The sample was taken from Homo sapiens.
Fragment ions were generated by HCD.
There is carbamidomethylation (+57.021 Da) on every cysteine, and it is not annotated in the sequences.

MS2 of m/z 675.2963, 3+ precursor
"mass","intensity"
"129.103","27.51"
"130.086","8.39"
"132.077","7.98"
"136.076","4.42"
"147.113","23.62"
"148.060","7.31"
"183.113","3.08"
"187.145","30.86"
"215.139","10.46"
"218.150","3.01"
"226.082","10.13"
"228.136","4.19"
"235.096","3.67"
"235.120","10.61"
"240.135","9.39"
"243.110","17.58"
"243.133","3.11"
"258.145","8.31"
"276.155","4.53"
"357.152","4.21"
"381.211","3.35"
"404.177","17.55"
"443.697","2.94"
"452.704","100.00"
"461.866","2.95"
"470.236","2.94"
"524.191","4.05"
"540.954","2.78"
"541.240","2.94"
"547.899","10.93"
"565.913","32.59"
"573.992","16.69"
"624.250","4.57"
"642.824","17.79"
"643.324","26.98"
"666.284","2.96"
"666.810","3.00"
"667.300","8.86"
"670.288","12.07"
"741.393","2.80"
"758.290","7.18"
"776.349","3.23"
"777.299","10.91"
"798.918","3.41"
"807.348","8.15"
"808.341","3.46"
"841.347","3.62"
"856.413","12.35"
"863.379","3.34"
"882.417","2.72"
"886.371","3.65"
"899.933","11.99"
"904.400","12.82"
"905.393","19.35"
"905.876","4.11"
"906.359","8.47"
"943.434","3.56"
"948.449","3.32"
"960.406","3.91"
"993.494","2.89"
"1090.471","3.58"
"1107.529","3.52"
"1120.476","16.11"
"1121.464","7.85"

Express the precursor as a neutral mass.
2022.867 Da, i.e. (m/z − 1.00728) × 3.

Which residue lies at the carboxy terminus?
The residue is lysine (K).

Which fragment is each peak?
147.113: y(1) +K
218.150: y(2) +A
381.211: y(3) +Y
541.240: y(4) +C
670.288: y(5) +E
807.348: y(6) +H
404.177: y(6)++
904.400: y(7) +P
452.704: y(7)++
1090.471: y(9) +AD
215.139: b(2) +TL
863.379: b(7)
1120.476: b(10) +AAD
129.103: y(1)-H2O
130.086: y(1)-NH3
443.697: y(7)-H2O++
187.145: a(2)
235.120: int. PH
240.135: int. EK-H2O
243.133: int. LE
258.145: int. EK
524.191: int. PHEC
758.290: int. PHECYA
136.076: immonium Y

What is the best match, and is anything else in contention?
  TLEKCCAAADPHECYAK, 99%

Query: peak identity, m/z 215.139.
What appears at m/z 215.139 is b(2), namely the first 2 residues (TL), charge 1+.

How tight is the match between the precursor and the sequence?
The computed m/z is 675.2939; the error is therefore +3.6 ppm.

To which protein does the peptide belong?
Albumin (ALB, P02768), residues 380 to 396.

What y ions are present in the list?
y1, y2, y3, y4, y5, y6, y7 and y9.